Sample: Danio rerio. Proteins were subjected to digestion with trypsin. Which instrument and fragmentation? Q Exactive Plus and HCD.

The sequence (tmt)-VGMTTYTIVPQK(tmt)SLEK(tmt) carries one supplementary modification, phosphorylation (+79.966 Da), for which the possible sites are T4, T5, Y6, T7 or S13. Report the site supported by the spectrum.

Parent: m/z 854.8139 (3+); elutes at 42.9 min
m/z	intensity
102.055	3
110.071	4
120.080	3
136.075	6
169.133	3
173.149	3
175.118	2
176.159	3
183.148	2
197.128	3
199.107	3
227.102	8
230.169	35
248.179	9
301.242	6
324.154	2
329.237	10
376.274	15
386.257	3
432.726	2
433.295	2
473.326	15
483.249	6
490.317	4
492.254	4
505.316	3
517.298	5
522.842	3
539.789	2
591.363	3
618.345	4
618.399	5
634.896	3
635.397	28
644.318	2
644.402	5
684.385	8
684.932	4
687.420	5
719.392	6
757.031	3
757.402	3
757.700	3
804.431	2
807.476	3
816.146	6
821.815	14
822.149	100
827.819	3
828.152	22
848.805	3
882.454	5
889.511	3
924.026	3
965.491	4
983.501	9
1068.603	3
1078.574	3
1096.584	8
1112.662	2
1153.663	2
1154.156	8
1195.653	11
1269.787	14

The modification is assigned to S13: (tmt)-VGMTTYTIVPQK(tmt)S(ph)LEK(tmt). For y(7)²⁺ at 684.385, b(7) at 983.501 and b(9) at 1195.653, S13 gives a match and placement on T7 gives none. Fits S13, not Y6: y(7)²⁺ at 684.385, b(7) at 983.501 and b(9) at 1195.653. S13, not T5, is consistent with y(7)²⁺ at 684.385, b(7) at 983.501 and b(9) at 1195.653.

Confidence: very strong
Assignments: 822.149 precursor-H3PO4³⁺ | 230.169 intact tag | 635.397 y(7)-H3PO4²⁺ | 376.274 y(1) | 1269.787 y(7)-H3PO4 | 1195.653 b(9) | 329.237 b(1) | 983.501 b(7) | 684.385 y(7)²⁺ | 1096.584 b(8) | 301.242 a(1) | 136.075 Y immonium | 719.392 b(5) | 687.420 y(4)-H3PO4 | 618.399 y(3) | 517.298 b(3) | 882.454 b(6) | 965.491 b(7)-H2O | 684.932 y(8)-H3PO4²⁺ | 618.345 b(4) | 1078.574 b(8)-H2O | 386.257 b(2) | 522.842 y(5)-H3PO4²⁺ | 924.026 b(13)-H3PO4²⁺ | 848.805 precursor-H2O³⁺ | 1068.603 y(15)-H3PO4²⁺ | 505.316 y(2) | 169.133 internal VP-CO | 889.511 b(12)²⁺ | 197.128 internal VP | 102.055 E immonium